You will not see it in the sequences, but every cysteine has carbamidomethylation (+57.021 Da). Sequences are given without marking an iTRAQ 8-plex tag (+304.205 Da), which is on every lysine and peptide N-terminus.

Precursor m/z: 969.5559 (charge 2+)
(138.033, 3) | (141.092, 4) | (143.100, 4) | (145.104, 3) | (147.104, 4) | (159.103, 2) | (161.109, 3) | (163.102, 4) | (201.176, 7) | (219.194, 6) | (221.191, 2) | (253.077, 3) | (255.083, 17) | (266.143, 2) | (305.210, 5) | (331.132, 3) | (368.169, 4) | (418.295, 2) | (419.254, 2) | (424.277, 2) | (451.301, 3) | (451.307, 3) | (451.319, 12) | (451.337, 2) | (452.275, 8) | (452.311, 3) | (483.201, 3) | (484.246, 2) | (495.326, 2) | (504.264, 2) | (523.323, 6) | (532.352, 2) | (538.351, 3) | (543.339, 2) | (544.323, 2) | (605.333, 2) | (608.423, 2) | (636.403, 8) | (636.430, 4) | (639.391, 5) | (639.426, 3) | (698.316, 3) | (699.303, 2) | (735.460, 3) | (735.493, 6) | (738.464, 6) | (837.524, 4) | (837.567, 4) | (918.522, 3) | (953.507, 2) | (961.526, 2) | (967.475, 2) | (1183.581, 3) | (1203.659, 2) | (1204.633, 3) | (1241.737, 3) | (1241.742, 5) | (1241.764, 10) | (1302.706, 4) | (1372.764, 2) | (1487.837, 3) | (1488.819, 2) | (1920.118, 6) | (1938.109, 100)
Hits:
  FALVSYTAQSDK 90%
Elemental formula: C74[13C]14H140N20[15N]2O26 | Calculated monoisotopic mass: 1937.0720 Da | Mass error: +13.0 ppm | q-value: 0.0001 | Order not fixed by the main ion series: S5-Y6, T7-S10
Matched peaks: tag ion 305.210; y1 451.319; b1 452.275; a2 495.326; b2 523.323; b3 636.403; b4 735.460; y6 953.507; y9 1302.706; b10 1372.764

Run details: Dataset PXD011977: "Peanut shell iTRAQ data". The sample comes from Arachis hypogaea. Sample conditions: run type: fraction series; material: shell; extract: high-pH reversed-phase peptide fraction; itraq channels: mixed treatment conditions. Enzymatic digestion was performed using trypsin. Which instrument? TripleTOF 5600.